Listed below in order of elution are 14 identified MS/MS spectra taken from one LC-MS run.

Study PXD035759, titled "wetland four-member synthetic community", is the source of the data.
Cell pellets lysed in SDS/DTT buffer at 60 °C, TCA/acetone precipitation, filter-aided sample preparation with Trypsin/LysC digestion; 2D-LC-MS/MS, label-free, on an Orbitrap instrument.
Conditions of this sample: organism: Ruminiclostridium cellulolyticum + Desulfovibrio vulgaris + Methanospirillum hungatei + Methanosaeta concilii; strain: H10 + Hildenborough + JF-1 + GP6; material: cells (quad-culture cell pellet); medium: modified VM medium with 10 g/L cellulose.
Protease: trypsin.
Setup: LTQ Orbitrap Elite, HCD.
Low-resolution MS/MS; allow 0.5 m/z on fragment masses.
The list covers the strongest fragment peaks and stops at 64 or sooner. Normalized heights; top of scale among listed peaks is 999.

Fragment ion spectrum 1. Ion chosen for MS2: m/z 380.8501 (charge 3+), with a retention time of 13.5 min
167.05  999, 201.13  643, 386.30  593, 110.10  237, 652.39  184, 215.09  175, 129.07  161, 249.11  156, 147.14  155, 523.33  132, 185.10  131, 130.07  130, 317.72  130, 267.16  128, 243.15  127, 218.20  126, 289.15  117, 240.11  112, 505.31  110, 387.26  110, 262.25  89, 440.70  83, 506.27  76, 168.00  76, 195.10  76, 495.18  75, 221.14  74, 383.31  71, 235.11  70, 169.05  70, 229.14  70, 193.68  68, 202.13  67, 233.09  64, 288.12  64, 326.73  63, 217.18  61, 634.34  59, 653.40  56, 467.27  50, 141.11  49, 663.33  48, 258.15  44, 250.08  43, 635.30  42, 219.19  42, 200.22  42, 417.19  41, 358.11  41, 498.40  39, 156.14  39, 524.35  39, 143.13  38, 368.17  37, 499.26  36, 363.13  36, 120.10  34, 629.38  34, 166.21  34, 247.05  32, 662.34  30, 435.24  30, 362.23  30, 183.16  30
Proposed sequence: EMDIEHPAAK
Conf.: secure
Other possibilities: none in contention
Modified residues: none | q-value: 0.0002 | Stretches of unproven order: E1-M2
Fragment annotation: 110.10 immonium H | 129.07 y1-H2O | 147.14 y1 | 200.22 y2-H2O | 201.13 y2-NH3 | 218.20 y2 | 233.09 a2 | 243.15 b2-H2O | 262.25 y5++ | 289.15 y3 | 317.72 y6-H2O++ | 326.73 y6++ | 358.11 b3-H2O | 383.31 y7++ | 386.30 y4 | 387.26 y4 iso1 | 440.70 y8++ | 523.33 y5 | 524.35 y5 iso1 | 652.39 y6 | 653.40 y6 iso1

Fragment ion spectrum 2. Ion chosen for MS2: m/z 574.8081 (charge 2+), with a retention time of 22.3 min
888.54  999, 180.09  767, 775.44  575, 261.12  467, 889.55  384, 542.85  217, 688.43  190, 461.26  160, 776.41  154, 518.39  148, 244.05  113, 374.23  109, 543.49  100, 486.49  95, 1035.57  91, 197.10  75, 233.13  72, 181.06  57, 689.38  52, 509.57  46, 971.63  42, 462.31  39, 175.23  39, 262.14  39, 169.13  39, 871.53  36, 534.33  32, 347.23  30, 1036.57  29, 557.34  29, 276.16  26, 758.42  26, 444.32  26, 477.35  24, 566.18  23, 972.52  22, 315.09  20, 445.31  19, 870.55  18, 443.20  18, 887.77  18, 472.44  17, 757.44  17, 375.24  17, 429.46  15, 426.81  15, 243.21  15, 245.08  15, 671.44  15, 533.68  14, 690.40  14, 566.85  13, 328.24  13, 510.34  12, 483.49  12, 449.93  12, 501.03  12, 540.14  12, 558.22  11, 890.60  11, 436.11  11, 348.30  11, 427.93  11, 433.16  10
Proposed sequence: IM(+15.99)LSNINATR
Conf.: secure
Other possibilities: none in contention
Modified residues: oxidation on M2 | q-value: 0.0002 | Stretches of unproven order: S4-N7
Fragment annotation: 175.23 y1 | 233.13 a2 | 261.12 b2 | 276.16 y2 | 347.23 y3 | 374.23 b3 | 375.24 b3 iso1 | 461.26 y4 or b4 | 518.39 y9++ | 688.43 y6 or b6 | 758.42 y7-NH3 | 775.44 y7 | 776.41 y7 iso1 | 871.53 y8-NH3 | 888.54 y8 | 889.55 y8 iso1 | 1035.57 y9 | 1036.57 y9 iso1

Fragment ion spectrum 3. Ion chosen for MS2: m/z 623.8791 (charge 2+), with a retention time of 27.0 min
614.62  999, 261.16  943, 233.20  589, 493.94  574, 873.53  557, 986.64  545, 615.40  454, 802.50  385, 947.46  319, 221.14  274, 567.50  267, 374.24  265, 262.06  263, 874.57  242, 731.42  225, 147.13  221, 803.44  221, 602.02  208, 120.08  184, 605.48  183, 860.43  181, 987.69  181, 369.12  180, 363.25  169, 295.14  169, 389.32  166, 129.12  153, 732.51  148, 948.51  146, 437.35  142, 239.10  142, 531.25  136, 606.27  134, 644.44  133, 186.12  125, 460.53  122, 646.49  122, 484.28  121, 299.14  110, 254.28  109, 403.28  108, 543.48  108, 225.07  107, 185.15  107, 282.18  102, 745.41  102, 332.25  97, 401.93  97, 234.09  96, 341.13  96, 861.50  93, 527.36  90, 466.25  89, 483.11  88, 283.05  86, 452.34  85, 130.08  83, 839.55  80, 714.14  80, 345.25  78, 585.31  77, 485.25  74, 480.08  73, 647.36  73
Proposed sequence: IFLAASLAANKK
Conf.: secure
Other possibilities: none in contention
Modified residues: none | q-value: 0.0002 | Stretches of unproven order: N10-K11
Fragment annotation: 120.08 immonium F | 129.12 y1-H2O | 147.13 y1 | 233.20 a2 | 261.16 b2 | 374.24 b3 | 389.32 y3 | 401.93 y8++ | 437.35 y9++ | 493.94 y10++ | 531.25 y5 | 567.50 y11++ | 585.31 b6-H2O | 614.62 prec-H2O++ | 644.44 y6 | 731.42 y7 | 802.50 y8 | 803.44 y8 iso1 | 873.53 y9 | 874.57 y9 iso1 | 986.64 y10 | 987.69 y10 iso1

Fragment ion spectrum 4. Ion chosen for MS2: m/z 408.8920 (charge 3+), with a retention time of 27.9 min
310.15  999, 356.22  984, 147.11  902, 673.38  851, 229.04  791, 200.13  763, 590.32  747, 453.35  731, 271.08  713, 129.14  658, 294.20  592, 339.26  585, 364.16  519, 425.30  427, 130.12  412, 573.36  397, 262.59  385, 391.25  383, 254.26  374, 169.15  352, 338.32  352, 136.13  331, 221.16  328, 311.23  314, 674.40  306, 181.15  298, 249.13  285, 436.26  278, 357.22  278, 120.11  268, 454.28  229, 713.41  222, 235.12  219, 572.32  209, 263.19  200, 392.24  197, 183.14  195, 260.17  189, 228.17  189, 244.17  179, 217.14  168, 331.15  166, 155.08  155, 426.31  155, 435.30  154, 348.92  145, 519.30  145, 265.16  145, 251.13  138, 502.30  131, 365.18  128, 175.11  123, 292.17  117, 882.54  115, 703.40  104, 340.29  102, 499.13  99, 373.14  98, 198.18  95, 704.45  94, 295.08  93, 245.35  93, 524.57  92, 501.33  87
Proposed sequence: KLNPVTFDYK
Conf.: secure
Other possibilities: none in contention
Modified residues: none | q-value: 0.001 | Stretches of unproven order: K1-N3
Fragment annotation: 120.11 immonium F | 129.14 y1-H2O | 136.13 immonium Y | 147.11 y1 | 292.17 y2-H2O | 310.15 y2 | 339.26 b3-NH3 | 356.22 b3 | 357.22 b3 iso1 | 425.30 y3 | 426.31 y3 iso1 | 435.30 y7++ or b4-H2O | 436.26 b4-NH3 | 453.35 b4 | 454.28 b4 iso1 | 572.32 y4 | 673.38 y5 | 674.40 y5 iso1

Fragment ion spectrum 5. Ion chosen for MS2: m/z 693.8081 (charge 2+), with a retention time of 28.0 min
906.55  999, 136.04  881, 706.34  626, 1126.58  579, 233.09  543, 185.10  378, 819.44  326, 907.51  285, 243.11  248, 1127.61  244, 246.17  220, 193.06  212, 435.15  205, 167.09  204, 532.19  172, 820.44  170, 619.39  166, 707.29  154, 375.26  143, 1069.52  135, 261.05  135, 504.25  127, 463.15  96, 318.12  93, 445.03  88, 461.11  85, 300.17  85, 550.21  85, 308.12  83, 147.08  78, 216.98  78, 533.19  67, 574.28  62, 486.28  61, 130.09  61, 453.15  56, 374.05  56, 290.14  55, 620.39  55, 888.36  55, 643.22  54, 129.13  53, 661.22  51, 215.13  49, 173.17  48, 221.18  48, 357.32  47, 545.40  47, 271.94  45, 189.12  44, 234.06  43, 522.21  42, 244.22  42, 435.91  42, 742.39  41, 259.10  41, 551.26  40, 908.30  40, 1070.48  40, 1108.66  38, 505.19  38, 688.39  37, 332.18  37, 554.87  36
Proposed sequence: EMGYSLSDEEVK
Conf.: secure
Other possibilities: none in contention
Modified residues: none | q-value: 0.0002 | Stretches of unproven order: E1-M2
Fragment annotation: 129.13 y1-H2O | 130.09 y1-NH3 | 136.04 immonium Y | 147.08 y1 | 233.09 a2 | 243.11 b2-H2O | 246.17 y2 | 261.05 b2 | 290.14 a3 | 300.17 b3-H2O | 318.12 b3 | 357.32 y3-H2O | 375.26 y3 | 453.15 a4 | 463.15 b4-H2O | 486.28 y4-H2O | 504.25 y4 | 505.19 y4 iso1 | 550.21 b5-H2O | 551.26 b5-H2O iso1 | 619.39 y5 | 620.39 y5 iso1 | 688.39 y6-H2O | 706.34 y6 | 707.29 y6 iso1 | 819.44 y7 | 820.44 y7 iso1 | 888.36 y8-H2O | 906.55 y8 | 907.51 y8 iso1 | 1069.52 y9 | 1070.48 y9 iso1 | 1108.66 y10-H2O | 1126.58 y10 | 1127.61 y10 iso1

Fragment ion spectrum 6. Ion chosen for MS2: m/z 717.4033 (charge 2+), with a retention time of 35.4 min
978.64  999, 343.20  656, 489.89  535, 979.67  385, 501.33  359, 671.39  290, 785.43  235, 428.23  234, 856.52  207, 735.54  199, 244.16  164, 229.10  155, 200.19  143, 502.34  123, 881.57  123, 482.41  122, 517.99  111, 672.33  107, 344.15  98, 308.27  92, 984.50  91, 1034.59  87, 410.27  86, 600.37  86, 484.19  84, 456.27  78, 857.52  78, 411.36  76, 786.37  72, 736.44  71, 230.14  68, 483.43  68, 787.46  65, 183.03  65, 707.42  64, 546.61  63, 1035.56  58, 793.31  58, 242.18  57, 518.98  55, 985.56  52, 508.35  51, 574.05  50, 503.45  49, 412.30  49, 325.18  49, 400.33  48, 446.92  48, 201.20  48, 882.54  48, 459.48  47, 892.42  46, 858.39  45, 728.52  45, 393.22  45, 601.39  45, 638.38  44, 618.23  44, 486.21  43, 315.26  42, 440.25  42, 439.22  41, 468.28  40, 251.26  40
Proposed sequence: LDNLPPIPGSSVPK
Conf.: secure
Other possibilities: none in contention
Modified residues: none | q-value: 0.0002 | Stretches of unproven order: L1-D2, N3-L4, P6-I7, P8-V12, P13-K14
Fragment annotation: 229.10 b2 | 244.16 y2 | 315.26 a3 | 325.18 b3-H2O | 343.20 y3 or b3 | 428.23 a4 | 439.22 b4-NH3 | 456.27 b4 | 489.89 y10++ | 671.39 y7 | 672.33 y7 iso1 | 881.57 y9 | 882.54 y9 iso1 | 978.64 y10 | 979.67 y10 iso1

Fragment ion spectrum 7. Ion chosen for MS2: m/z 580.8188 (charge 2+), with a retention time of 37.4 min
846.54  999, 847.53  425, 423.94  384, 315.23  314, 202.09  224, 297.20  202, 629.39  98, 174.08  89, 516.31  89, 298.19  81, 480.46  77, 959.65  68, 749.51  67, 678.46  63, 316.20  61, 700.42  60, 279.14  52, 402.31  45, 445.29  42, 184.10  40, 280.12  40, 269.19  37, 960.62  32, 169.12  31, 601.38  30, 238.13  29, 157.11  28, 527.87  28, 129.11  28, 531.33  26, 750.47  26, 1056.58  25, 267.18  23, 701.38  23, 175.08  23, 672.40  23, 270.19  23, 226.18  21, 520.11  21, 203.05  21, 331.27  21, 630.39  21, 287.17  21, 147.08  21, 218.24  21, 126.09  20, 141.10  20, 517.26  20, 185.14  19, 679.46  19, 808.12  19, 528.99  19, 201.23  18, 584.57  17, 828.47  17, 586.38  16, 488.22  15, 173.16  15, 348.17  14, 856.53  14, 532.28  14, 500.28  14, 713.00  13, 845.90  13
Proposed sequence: NSLPAFEALAK
Conf.: secure
Other possibilities: none in contention
Modified residues: none | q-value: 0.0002 | Stretches of unproven order: N1-S2
Fragment annotation: 129.11 y1-H2O | 147.08 y1 | 174.08 a2 | 184.10 b2-H2O | 202.09 b2 | 218.24 y2 | 287.17 a3 | 297.20 b3-H2O | 315.23 b3 | 331.27 y3 | 402.31 y4 | 423.94 y8++ | 480.46 y9++ | 531.33 y5 | 630.39 b6 | 678.46 y6 | 679.46 y6 iso1 | 749.51 y7 | 750.47 y7 iso1 | 828.47 y8-H2O | 846.54 y8 | 847.53 y8 iso1 | 959.65 y9 | 960.62 y9 iso1

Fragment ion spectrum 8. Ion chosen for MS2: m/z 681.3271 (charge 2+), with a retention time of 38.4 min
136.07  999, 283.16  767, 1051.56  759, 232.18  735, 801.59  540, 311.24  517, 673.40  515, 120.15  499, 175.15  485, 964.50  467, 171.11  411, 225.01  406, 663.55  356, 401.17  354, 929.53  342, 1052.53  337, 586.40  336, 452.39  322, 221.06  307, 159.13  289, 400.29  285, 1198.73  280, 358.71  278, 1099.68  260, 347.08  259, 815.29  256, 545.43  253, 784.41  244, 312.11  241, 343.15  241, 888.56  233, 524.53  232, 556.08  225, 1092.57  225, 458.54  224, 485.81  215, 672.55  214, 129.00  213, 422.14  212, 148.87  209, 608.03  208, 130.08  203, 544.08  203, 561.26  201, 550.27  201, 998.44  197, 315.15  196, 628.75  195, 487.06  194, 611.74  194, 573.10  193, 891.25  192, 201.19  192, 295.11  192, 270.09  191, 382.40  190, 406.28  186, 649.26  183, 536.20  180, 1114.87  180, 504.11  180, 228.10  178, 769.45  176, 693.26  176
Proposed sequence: YFSYQNIVDGR
Conf.: secure
Other possibilities: none in contention
Modified residues: none | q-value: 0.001 | Stretches of unproven order: N6-V8
Fragment annotation: 120.15 immonium F | 175.15 y1 | 232.18 y2 | 283.16 a2 | 311.24 b2 | 347.08 y3 | 401.17 y7++ | 561.26 b4 | 672.55 prec-H2O++ | 673.40 y6 | 784.41 y7-NH3 | 801.59 y7 | 964.50 y8 | 998.44 b8-NH3 | 1051.56 y9 | 1052.53 y9 iso1 | 1198.73 y10

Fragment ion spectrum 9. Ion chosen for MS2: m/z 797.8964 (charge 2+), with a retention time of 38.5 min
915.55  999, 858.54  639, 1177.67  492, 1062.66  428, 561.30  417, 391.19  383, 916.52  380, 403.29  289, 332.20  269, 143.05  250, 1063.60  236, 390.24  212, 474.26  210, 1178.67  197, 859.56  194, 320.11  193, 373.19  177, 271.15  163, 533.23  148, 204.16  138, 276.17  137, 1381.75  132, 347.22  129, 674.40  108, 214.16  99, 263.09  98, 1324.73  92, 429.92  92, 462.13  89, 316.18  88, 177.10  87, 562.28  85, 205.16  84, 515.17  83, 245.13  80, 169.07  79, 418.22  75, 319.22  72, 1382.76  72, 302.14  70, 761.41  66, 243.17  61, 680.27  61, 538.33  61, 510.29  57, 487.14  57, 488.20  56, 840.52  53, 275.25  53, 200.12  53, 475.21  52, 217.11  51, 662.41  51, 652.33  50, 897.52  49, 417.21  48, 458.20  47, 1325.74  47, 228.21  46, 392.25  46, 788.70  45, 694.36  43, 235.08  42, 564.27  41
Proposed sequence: AAAGFDFGPSISAAGAGK
Conf.: secure
Other possibilities: none in contention
Modified residues: none | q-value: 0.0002 | Stretches of unproven order: G17-K18
Fragment annotation: 143.05 b2 | 204.16 y2 | 214.16 b3 | 243.17 a4 | 271.15 b4 | 275.25 y3 | 332.20 y4 | 390.24 a5 | 403.29 y5 | 418.22 b5 | 429.92 y10++ | 458.20 y11++ | 474.26 y6 | 475.21 y6 iso1 | 515.17 b6-H2O | 533.23 b6 | 561.30 y7 | 562.28 y7 iso1 | 652.33 a7 | 662.41 b7-H2O | 674.40 y8 | 680.27 b7 | 761.41 y9 | 840.52 y10-H2O | 858.54 y10 | 859.56 y10 iso1 | 897.52 y11-H2O | 915.55 y11 | 916.52 y11 iso1 | 1062.66 y12 | 1063.60 y12 iso1 | 1177.67 y13 | 1178.67 y13 iso1 | 1324.73 y14 | 1325.74 y14 iso1 | 1381.75 y15 | 1382.76 y15 iso1

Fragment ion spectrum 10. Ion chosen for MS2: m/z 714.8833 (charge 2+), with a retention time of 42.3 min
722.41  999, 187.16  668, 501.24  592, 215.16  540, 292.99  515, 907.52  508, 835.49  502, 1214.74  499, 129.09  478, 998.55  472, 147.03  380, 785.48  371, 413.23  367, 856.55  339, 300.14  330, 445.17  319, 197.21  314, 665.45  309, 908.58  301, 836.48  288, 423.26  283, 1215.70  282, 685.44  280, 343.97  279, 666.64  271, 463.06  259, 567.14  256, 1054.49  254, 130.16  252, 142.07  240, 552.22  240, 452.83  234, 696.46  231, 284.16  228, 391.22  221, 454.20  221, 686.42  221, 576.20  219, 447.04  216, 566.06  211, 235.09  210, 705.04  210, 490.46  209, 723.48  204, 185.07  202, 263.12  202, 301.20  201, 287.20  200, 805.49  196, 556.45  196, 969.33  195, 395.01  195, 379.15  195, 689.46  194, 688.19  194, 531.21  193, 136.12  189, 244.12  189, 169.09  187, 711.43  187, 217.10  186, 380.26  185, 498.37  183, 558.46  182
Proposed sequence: ITSEYLGIEYIK
Conf.: secure
Other possibilities: none in contention
Modified residues: none | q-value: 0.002 | Stretches of unproven order: I1-T2, S3-E4, Y10-I11
Fragment annotation: 129.09 y1-H2O | 136.12 immonium Y | 147.03 y1 | 187.16 a2 | 197.21 b2-H2O | 215.16 b2 | 284.16 b3-H2O | 413.23 b4-H2O | 423.26 y3 | 552.22 y4 | 576.20 b5-H2O | 665.45 y5 | 722.41 y6 | 723.48 y6 iso1 | 835.49 y7 | 836.48 y7 iso1 | 998.55 y8 | 1214.74 y10 | 1215.70 y10 iso1

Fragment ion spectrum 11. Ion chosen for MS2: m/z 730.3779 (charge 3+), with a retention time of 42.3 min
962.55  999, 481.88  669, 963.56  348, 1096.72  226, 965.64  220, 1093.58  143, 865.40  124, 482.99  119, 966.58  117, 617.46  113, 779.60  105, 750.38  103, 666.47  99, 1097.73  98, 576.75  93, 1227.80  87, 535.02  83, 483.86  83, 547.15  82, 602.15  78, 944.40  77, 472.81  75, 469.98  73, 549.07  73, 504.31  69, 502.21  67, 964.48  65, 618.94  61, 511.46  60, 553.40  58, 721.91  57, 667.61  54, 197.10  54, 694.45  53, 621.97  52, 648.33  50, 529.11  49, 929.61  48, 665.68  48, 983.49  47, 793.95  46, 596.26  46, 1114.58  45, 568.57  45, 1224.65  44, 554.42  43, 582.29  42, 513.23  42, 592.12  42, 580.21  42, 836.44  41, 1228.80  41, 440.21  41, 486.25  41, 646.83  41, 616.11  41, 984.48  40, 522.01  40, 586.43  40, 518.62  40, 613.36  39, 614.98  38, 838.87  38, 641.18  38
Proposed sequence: LDKPVIIGEMMPDTQSSSLK
Conf.: probable
Other possibilities: none in contention
Modified residues: none | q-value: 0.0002 | Stretches of unproven order: L1-V5, G8-E9, T14-K20
Fragment annotation: 481.88 y9++ | 504.31 y5-NH3 | 547.15 y10++ | 549.07 b10++ | 553.40 b5 | 666.47 b6 | 667.61 b6 iso1 | 750.38 y7 | 779.60 b7 | 865.40 y8 | 962.55 y9 | 963.56 y9 iso1 | 965.64 b9 or b18++ | 1093.58 y10 | 1096.72 b10 | 1097.73 b10 iso1 | 1224.65 y11 | 1227.80 b11 | 1228.80 b11 iso1

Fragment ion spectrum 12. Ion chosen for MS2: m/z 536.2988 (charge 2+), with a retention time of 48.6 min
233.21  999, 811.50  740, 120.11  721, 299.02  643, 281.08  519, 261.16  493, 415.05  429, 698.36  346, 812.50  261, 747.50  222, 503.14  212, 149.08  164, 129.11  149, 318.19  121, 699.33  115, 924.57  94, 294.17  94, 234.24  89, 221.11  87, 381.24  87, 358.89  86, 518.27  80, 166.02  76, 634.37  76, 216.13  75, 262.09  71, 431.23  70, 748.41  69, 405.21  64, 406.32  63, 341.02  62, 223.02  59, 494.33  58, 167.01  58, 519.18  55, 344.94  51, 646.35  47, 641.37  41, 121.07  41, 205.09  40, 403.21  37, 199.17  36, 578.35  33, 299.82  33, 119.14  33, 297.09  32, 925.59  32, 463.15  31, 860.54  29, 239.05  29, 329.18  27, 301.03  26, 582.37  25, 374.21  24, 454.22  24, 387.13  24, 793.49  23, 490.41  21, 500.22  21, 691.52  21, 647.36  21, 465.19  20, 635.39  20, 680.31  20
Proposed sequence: FLLGM(+15.99)ISKF
Conf.: secure
Other possibilities: none in contention
Modified residues: oxidation on M5 | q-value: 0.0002 | Stretches of unproven order: none
Fragment annotation: 149.08 y1-NH3 | 166.02 y1 | 233.21 a2 | 261.16 b2 | 294.17 y2 | 374.21 b3 | 381.24 y3 | 431.23 b4 | 494.33 y4 | 578.35 b5 | 641.37 y5 | 680.31 y6-H2O | 691.52 b6 | 698.36 y6 | 699.33 y6 iso1 | 793.49 y7-H2O | 811.50 y7 | 812.50 y7 iso1 | 924.57 y8 | 925.59 y8 iso1

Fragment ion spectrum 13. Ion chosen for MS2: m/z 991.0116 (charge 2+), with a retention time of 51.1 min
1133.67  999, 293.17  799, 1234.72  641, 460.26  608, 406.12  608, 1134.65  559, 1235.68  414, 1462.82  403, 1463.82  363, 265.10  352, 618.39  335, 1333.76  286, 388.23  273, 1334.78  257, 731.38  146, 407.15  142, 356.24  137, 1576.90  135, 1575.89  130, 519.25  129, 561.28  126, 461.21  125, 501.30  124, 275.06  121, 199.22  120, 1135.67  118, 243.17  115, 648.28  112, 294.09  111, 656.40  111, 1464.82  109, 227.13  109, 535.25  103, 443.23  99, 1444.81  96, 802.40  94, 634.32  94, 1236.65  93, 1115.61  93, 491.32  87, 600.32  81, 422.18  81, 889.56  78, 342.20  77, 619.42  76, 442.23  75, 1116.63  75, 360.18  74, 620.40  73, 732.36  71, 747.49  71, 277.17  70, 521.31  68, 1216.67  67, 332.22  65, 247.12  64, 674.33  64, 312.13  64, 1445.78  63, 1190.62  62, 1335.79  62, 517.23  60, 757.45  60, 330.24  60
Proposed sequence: EYLIEVTPFSALGTPTDK
Conf.: secure
Other possibilities: none in contention
Modified residues: none | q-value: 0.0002 | Stretches of unproven order: E1-Y2, P8-F9, P15-K18
Fragment annotation: 265.10 a2 | 275.06 b2-H2O | 293.17 b2 | 388.23 b3-H2O | 406.12 b3 | 407.15 b3 iso1 | 442.23 y4-H2O | 443.23 y4-NH3 | 460.26 y4 | 461.21 y4 iso1 | 491.32 a4 | 501.30 b4-H2O | 519.25 b4 | 561.28 y5 | 600.32 y6-H2O | 618.39 y6 | 619.42 y6 iso1 | 648.28 b5 | 731.38 y7 | 732.36 y7 iso1 | 747.49 b6 | 802.40 y8 | 889.56 y9 | 1115.61 y11-H2O | 1133.67 y11 | 1134.65 y11 iso1 | 1216.67 y12-H2O | 1234.72 y12 | 1235.68 y12 iso1 | 1333.76 y13 | 1334.78 y13 iso1 | 1444.81 y14-H2O | 1462.82 y14 | 1463.82 y14 iso1 | 1575.89 y15 | 1576.90 y15 iso1

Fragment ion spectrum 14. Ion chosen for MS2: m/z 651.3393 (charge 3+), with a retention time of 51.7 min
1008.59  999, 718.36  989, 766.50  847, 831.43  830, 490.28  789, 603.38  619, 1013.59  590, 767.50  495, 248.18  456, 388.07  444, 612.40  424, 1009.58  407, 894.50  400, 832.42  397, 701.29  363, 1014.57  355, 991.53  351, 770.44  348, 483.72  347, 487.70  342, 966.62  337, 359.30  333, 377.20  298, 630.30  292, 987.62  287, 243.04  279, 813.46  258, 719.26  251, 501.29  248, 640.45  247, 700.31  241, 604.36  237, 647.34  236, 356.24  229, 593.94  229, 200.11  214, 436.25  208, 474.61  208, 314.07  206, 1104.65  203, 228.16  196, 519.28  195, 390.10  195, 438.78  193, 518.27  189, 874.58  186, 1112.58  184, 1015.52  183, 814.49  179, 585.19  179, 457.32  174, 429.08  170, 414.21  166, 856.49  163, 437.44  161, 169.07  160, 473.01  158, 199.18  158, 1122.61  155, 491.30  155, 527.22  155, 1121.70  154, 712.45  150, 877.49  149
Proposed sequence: QEM(+15.99)LEALLNQYILETK
Conf.: secure
Other possibilities: none in contention
Modified residues: oxidation on M3 | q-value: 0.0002 | Stretches of unproven order: Q1-L4, T15-K16
Fragment annotation: 248.18 y2 | 377.20 y3 | 473.01 b8++ | 490.28 y4 | 491.30 y4 iso1 | 501.29 b4-NH3 | 518.27 b4 | 593.94 b10++ | 603.38 y5 | 604.36 y5 iso1 | 630.30 b5-NH3 | 647.34 b5 | 700.31 b6-H2O | 701.29 b6-NH3 | 718.36 b6 | 719.26 b6 iso1 | 766.50 y6 | 767.50 y6 iso1 | 813.46 b7-H2O | 831.43 b7 | 832.42 b7 iso1 | 877.49 y7-NH3 | 894.50 y7 | 1008.59 y8 | 1009.58 y8 iso1 | 1104.65 y9-NH3 | 1121.70 y9